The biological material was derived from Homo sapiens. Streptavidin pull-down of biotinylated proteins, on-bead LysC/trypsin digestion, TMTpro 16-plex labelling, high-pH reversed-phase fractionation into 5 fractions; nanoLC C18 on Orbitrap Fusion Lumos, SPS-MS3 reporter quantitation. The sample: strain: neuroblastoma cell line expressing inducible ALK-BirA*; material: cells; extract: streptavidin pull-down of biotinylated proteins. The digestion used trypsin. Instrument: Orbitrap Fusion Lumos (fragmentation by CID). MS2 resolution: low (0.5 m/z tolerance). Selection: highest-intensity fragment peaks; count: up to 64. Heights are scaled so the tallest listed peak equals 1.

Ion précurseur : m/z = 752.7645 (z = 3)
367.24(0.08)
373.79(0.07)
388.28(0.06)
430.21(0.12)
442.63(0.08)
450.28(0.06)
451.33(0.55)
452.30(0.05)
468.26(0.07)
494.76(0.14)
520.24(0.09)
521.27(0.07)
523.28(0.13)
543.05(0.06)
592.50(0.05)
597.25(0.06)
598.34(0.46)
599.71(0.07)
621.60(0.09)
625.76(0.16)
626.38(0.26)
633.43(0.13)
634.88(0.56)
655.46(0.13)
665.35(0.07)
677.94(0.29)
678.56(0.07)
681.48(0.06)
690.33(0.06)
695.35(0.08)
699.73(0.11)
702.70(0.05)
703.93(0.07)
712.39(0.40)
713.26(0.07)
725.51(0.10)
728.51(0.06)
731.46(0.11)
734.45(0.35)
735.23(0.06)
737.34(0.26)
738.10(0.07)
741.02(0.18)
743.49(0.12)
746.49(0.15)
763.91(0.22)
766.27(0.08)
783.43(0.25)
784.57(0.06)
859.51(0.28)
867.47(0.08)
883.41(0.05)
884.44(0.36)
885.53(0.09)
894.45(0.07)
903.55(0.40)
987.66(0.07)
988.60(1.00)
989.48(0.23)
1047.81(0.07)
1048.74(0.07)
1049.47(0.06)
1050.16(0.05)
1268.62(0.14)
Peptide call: (+304.21)-GASLLLEPSSLTANM(+15.99)K(+304.21)
P(correct): 99%
Modifications: a TMTpro tag on the N-terminus, oxidation on M15 and a TMTpro tag on K16
Calculated mass: 2255.2692 Da
Explained intensity: 66%
Cleavages seen: 10 of 15
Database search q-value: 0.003
Protein's organism: Homo sapiens
Neutral mass: 2255.272 Da
Peptide ends: one end was not made by the enzyme
Peak assignments: y(1) = 451.33, y(1) isotope = 452.30, b(7)++ = 494.76, b(3) = 520.24, y(2) = 598.34, b(10)-H2O++ = 621.60, b(4) = 633.43, y(9)++ = 634.88, b(11)-H2O++ = 677.94, y(10)-H2O++ = 690.33, y(3)-NH3 = 695.35, y(10)++ = 699.73, y(3) = 712.39, y(3) isotope = 713.26, b(12)++ = 737.34, b(5) = 746.49, b(13)-H2O++ = 763.91, y(4) = 783.43, y(4) isotope = 784.57, b(6) = 859.51, y(5)-NH3 = 867.47, y(5) = 884.44, y(5) isotope = 885.53, b(15)-H2O++ = 894.45, b(15)++ = 903.55, b(7) = 988.60, b(7) isotope = 989.48, y(9) = 1268.62